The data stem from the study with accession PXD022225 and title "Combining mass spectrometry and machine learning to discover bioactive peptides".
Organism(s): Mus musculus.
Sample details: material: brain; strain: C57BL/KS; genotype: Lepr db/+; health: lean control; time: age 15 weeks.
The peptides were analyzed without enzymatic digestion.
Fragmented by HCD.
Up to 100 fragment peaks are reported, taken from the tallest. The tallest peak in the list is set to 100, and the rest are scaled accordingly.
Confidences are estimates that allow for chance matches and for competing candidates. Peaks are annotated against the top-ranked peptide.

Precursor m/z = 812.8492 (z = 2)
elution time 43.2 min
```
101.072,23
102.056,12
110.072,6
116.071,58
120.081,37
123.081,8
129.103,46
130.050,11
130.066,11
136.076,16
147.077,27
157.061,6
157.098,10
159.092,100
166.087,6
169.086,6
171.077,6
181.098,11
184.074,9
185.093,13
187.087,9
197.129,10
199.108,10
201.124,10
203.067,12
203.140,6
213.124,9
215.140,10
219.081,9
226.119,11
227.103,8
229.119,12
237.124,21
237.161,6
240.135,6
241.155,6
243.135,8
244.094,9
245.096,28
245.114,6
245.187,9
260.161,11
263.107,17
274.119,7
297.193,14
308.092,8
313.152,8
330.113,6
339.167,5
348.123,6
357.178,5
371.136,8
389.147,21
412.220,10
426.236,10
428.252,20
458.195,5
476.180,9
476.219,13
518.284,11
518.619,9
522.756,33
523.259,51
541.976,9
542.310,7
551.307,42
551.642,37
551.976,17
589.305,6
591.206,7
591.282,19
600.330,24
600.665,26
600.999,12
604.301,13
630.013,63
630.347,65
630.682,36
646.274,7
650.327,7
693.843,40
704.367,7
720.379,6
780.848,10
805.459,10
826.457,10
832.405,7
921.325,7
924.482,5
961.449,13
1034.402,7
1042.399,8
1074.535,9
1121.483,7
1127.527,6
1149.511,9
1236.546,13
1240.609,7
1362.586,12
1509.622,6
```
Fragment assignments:
116.071: y1 +P
263.107: y2 +M(ox)
591.282: y5 +KEA
704.367: y6 +I
1149.511: y10
1236.546: y11 +S
203.067: b2 +SD
389.147: b3 +W
476.180: b4 +S
591.206: b5 +D
921.325: b8 +SDQ
1034.402: b9 +I
646.274: b11^2 +KE
1362.586: b12 +A
1509.622: b13 +M(ox)
199.108: y2-CH4SO
245.096: y2-H2O
371.136: b3-H2O
780.848: p-CH4SO^2
330.113: internal EAM(ox)-H2O
348.123: internal EAM(ox)
357.178: internal DQI
476.219: internal KEAM(ox)
101.072: imm. Q
102.056: imm. E
159.092: imm. W
Shortlist: {"SDWSDSDQIKEAM(ox)P": "99%"}
Modified residues: oxidation on M13
Elemental formula: C67H101N17O28S
Mass error: +7.1 ppm
Bond coverage: 9 of 13
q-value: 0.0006
Protein match: Protachykinin-1 (Tac1, P41539)
Location: 32-45
Taxon: Mus musculus
Precursor neutral mass: 1623.684 Da
Residues the ladder does not order: S1-D2, S6-Q8, K10-E11